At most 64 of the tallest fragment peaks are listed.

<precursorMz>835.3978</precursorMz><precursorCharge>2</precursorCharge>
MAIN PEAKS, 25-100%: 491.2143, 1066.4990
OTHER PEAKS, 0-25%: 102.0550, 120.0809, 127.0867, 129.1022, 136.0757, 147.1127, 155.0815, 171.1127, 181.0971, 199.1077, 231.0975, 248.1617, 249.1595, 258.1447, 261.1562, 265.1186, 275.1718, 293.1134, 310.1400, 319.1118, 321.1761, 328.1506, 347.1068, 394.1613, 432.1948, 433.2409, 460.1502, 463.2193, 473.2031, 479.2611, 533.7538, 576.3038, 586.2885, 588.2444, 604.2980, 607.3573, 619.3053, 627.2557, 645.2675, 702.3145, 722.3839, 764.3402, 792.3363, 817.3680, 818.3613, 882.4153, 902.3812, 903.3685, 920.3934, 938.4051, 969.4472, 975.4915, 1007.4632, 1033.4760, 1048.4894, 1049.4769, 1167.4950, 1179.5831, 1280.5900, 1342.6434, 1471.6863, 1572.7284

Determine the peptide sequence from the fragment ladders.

In neutral form, the 2+ precursor at m/z 835.3978 has a mass of 1668.781 Da.

The y ions, taken from the C-terminus, build up from water plus a proton (19.018):
y1 147.1127: +128.0949 = K
y2 275.1718: +128.0591 = Q
y4 479.2611: +204.0893 = possibly F + G (order not shown)
y5 607.3573: +128.0962 = K
y6 722.3839: +115.0266 = D
y7 882.4153: +160.0314 = C(+57.02)
y8 969.4472: +87.0319 = S
y9 1066.4990: +97.0518 = P
y10 1179.5831: +113.0841 = L/I
y11 1342.6434: +163.0603 = Y
y12 1471.6863: +129.0429 = E
y13 1572.7284: +101.0421 = T
The last y ion falls 97.06 short of MH+, which corresponds to P

Here is the b series, read from the N-terminus and starting from a proton (1.007):
b2 199.1077: +198.1004 = possibly P + T (order not shown)
b3 328.1506: +129.0429 = E
b4 491.2143: +163.0637 = Y
b5 604.2980: +113.0837 = L/I

What the steps support is PTEYLPSC(+57.02)DK<204.0893>QK; they leave the rest open. L = Leu or Ile.

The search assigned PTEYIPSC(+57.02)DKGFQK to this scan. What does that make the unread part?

204.0893 = GF (calculated 204.090)
Its calculated mass is 1668.782 Da, and the precursor gives 1668.781.

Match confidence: 99%
Labelled peaks: 102.0550 (Imm-E), 120.0809 (Imm-F), 129.1022 (y1-H2O), 136.0757 (Imm-Y), 147.1127 (y1), 171.1127 (a2), 181.0971 (b2-H2O), 199.1077 (b2), 231.0975 (int. TE), 258.1447 (y2-NH3), 265.1186 (int. EY-CO), 275.1718 (y2), 293.1134 (int. EY), 310.1400 (b3-H2O), 328.1506 (b3), 394.1613 (int. TEY), 460.1502 (int. PSC(+57.02)D), 463.2193 (a4), 473.2031 (b4-H2O), 479.2611 (y4), 491.2143 (b4), 533.7538 (y9^2), 576.3038 (a5), 586.2885 (b5-H2O), 588.2444 (int. PSC(+57.02)DK), 604.2980 (b5), 607.3573 (y5), 645.2675 (int. PSC(+57.02)DKG), 722.3839 (y6), 882.4153 (y7), 969.4472 (y8), 1048.4894 (y9-H2O), 1049.4769 (y9-NH3), 1066.4990 (y9), 1179.5831 (y10), 1342.6434 (y11), 1471.6863 (y12), 1572.7284 (y13)